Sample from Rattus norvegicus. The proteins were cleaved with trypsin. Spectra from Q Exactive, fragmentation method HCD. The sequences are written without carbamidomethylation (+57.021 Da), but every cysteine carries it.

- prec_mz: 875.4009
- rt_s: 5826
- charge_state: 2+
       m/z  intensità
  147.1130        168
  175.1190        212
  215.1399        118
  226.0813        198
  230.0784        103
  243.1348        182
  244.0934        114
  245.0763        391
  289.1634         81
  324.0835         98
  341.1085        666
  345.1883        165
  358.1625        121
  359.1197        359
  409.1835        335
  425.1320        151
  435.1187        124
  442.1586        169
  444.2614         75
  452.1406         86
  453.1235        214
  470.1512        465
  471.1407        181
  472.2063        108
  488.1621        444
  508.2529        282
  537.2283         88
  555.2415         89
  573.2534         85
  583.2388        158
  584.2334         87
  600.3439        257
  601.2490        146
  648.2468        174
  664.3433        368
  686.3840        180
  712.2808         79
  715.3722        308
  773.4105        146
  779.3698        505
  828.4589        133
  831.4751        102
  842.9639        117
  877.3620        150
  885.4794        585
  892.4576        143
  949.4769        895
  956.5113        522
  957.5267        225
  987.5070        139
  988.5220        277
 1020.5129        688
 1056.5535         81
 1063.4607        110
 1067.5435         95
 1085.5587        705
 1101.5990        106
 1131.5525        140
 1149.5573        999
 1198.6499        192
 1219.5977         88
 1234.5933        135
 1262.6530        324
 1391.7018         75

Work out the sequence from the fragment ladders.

For precursor m/z 875.4009 and charge 2+: neutral mass 1748.787 Da.

y ions read from the C-terminal end; the starting point is water plus a proton (19.018):
y1 175.1190: +156.1012 = R
y3 409.1835: +234.0645 = possibly M(+15.99) + S
y4 508.2529: +99.0694 = V
y? 664.3433: +156.0904 = possibly R, or G + V
y? 779.3698: +115.0265 = D
y? 892.4576: +113.0878 = L/I
y? 949.4769: +57.0193 = G
y? 1020.5129: +71.0360 = A
y? 1149.5573: +129.0444 = E
y? 1262.6530: +113.0957 = L/I
y? 1391.7018: +129.0488 = E
Last y -> MH+ (whole peptide): 358.09 = a gap that this step does not resolve

b fragments, read from the N-terminus, starting with one proton (1.007):
b2 244.0934: +243.0861 = possibly D + Q, or E + N, or G + W
b3 359.1197: +115.0263 = D
b4 488.1621: +129.0424 = E
b5 601.2490: +113.0869 = L/I

Result: <gap 243.0861>DELEAGLD<gap 156.0904>V<gap 234.0645>R, incomplete where a mass is shown. L stands for leucine or isoleucine, which have the same mass.

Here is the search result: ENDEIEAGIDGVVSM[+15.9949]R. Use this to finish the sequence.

EN weighs 243.086, for the gap of 243.0861.
GV weighs 156.090, for the gap of 156.0904.
SM[+15.9949] weighs 234.067, for the gap of 234.0645.
Whole peptide: calculated 1748.789 Da, measured 1748.787.

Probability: 99%
Peak annotations: y1 (175.1190), y3 (409.1835), y4 (508.2529), y6 (664.3433), y7 (779.3698), y8 (892.4576), y9 (949.4769), y10 (1020.5129), y11 (1149.5573), y12 (1262.6530), y13 (1391.7018), b2 (244.0934), b3 (359.1197), b4 (488.1621), b5 (601.2490), y3-CH4SO (345.1883), y6-CH4SO (600.3439), y7-CH4SO (715.3722), y8-CH4SO (828.4589), y9-CH4SO (885.4794), y10-CH4SO (956.5113), y11-CH4SO (1085.5587), y11-H2O (1131.5525), y12-CH4SO (1198.6499), b2-H2O (226.0813), b3-H2O (341.1085), b4-H2O (470.1512), b4-NH3 (471.1407), b5-H2O (583.2388), b6-H2O (712.2808), a5 (573.2534), int(EI-CO) (215.1399), int(ND) (230.0784), int(EI) (243.1348), int(DE) (245.0763), int(DEI) (358.1625), int(NDEI) (472.2063)